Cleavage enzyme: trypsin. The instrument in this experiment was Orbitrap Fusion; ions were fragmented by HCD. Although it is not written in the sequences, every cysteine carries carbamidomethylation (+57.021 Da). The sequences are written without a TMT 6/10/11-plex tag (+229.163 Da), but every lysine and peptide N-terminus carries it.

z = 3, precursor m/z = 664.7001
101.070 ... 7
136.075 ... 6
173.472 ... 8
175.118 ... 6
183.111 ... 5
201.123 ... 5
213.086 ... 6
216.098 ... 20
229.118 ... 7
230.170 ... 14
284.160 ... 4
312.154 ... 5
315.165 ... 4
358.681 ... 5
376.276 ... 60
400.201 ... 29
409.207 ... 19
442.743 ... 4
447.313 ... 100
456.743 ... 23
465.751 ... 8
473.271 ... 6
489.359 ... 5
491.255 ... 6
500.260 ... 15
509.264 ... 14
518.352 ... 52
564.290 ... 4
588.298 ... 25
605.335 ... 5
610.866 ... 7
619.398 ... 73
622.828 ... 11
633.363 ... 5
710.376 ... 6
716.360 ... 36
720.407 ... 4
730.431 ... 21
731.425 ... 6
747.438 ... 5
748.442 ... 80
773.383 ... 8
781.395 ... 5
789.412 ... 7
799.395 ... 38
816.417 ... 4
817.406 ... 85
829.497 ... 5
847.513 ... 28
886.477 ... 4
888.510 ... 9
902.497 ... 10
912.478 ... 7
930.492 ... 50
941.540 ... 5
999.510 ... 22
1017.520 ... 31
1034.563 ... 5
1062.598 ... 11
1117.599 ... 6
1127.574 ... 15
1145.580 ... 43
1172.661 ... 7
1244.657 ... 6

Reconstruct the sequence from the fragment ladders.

Precursor m/z 664.7001 at 3+ works out to 1991.078 Da neutral mass.

Reading the y ions from the C-terminus, with water plus a proton (19.018) as the start:
y1 376.276: +357.258 = K(+229.16)
y2 447.313: +71.037 = A
y3 518.352: +71.039 = A
y4 619.398: +101.046 = T
y5 748.442: +129.044 = E
y6 847.513: +99.071 = V
y8 1062.598: +215.085 = a gap that could be N + T, or Q + S
What remains between the final y ion and the whole peptide (MH+)? 929.49 = a stretch that the mass alone does not identify

Reading the b ions from the N-terminus, with a proton (1.007) as the start:
b2 473.271: +472.264 = a gap that could be D + Q, or E + N, or G + W, after taking off the terminal +229.16
b3 588.298: +115.027 = D
b4 716.360: +128.062 = Q
b5 817.406: +101.046 = T
b6 930.492: +113.086 = L/I
b7 1017.520: +87.028 = S
b8 1145.580: +128.060 = Q
b9 1244.657: +99.077 = V

From these steps alone: [472.264 Da]DQTLSQVETAAK. Mass does not tell L from I, so L stands for either.

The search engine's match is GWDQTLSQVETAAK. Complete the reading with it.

472.264: (+229.16)-GW, 472.264 by calculation
The whole peptide comes to 1991.073 Da, against 1991.078 measured.

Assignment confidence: 99%
Fragment ions: 376.28 [y1], 447.31 [y2], 518.35 [y3], 619.40 [y4], 748.44 [y5], 847.51 [y6], 1062.60 [y8], 473.27 [b2], 588.30 [b3], 716.36 [b4], 817.41 [b5], 930.49 [b6], 1017.52 [b7], 1145.58 [b8], 1244.66 [b9], 730.43 [y5-H2O], 829.50 [y6-H2O], 799.40 [b5-H2O], 912.48 [b6-H2O], 999.51 [b7-H2O], 1127.57 [b8-H2O], 789.41 [a5], 902.50 [a6], 183.11 [int. LS-H2O], 201.12 [int. LS], 216.10 [int. SQ], 229.12 [int. VE], 315.17 [int. SQV], 101.07 [immonium Q], 230.17 [intact tag]